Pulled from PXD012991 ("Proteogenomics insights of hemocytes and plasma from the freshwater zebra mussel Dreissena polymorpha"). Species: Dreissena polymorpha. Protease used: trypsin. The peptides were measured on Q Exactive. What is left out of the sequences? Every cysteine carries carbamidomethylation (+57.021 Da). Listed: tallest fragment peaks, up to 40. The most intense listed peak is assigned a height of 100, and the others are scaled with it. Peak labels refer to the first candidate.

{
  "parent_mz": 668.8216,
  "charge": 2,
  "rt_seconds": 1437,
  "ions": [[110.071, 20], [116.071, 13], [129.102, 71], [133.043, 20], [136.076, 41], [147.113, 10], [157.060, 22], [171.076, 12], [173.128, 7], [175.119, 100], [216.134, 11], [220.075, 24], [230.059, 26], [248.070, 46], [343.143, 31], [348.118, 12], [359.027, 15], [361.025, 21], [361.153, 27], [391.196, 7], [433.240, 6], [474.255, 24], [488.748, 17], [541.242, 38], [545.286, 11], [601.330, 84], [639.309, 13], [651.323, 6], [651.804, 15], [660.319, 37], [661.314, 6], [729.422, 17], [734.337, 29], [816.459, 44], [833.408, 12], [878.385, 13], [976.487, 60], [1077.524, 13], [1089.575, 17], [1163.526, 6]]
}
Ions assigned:
m/z 175.119: y1
m/z 601.330: y5
m/z 976.487: y8
m/z 248.070: b2
m/z 816.459: y7
m/z 343.143: b3-H2O
m/z 361.153: b3
m/z 230.059: b2-H2O
m/z 220.075: a2
m/z 133.043: a1
m/z 729.422: y6
m/z 1089.575: y9
m/z 488.748: y8++
m/z 545.286: y9++
m/z 216.134: int SK
m/z 391.196: y3
Call: CSICSKPITDR (99%)
Share of listed intensity explained: 54%
Bonds covered: 7 of 10
Protein's organism: Dreissena polymorpha
Observed mass: 1335.629 Da